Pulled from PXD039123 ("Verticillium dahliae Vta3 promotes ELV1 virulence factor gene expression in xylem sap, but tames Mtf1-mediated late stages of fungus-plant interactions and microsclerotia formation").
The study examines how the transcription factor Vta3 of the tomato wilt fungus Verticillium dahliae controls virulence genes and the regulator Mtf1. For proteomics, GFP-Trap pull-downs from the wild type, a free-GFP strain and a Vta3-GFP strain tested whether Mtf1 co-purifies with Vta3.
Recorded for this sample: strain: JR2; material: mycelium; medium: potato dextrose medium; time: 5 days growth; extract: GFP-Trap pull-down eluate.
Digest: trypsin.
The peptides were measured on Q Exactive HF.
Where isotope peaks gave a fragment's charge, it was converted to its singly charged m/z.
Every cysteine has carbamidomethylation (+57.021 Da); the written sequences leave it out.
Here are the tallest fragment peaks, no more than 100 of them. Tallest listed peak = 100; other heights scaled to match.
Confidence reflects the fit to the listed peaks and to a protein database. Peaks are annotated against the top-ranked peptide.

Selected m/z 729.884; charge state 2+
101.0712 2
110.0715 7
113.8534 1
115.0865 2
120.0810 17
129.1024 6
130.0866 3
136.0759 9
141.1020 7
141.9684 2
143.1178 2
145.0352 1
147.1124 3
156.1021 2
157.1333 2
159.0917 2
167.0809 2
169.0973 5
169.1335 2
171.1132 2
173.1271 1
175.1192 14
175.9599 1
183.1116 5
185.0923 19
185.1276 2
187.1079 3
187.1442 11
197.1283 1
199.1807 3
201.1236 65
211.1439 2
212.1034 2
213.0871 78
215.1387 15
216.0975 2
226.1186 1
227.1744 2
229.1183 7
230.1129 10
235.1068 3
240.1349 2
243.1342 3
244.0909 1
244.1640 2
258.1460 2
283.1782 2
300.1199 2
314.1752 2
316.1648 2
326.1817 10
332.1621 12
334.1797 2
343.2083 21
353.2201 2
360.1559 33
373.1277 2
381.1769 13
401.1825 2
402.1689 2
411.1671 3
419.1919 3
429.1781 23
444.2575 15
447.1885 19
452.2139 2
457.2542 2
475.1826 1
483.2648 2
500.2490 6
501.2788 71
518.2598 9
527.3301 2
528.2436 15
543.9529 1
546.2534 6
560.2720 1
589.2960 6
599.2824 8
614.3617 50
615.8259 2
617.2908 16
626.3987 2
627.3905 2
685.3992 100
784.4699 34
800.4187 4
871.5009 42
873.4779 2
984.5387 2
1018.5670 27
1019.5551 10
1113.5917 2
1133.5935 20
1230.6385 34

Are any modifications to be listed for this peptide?
Negative.

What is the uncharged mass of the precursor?
The expression (m/z − 1.00728) × 2 evaluates to 1457.753 Da.

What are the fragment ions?
175.1192 is y1, 343.2083 is y3, 444.2575 is y4, 501.2788 is y5, 614.3617 is y6, 685.3992 is y7, 784.4699 is y8, 871.5009 is y9, 1018.5670 is y10, 1133.5935 is y11, 1230.6385 is y12, 615.8259 is y12++, 229.1183 is b2, 326.1817 is y3-NH3, 483.2648 is y5-H2O, 201.1236 is a2, 141.1020 is internal PA-CO, 143.1178 is internal VA-CO, 157.1333 is internal AI-CO, 169.0973 is internal PA, 171.1132 is internal VA, 185.0923 is internal PD-CO, 185.1276 is internal AI, 187.1079 is internal SV, 211.1439 is internal IP, 213.0871 is internal PD, 235.1068 is internal FS, 240.1349 is internal SVA-H2O, 258.1460 is internal SVA, 360.1559 is internal PDF, 447.1885 is internal PDFS, 546.2534 is internal PDFSV, 617.2908 is internal PDFSVA, 120.0810 is imm F

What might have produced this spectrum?
DIPDFSVAIGTPAR (high)

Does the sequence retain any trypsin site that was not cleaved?
Missed sites: 0.

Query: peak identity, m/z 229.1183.
m/z 229.1183: b2, the first 2 residues (DI), charge 1+.

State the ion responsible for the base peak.
m/z 685.3992 is identified as y7, representing the last 7 residues (AIGTPAR), charge 1+.

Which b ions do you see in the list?
b2.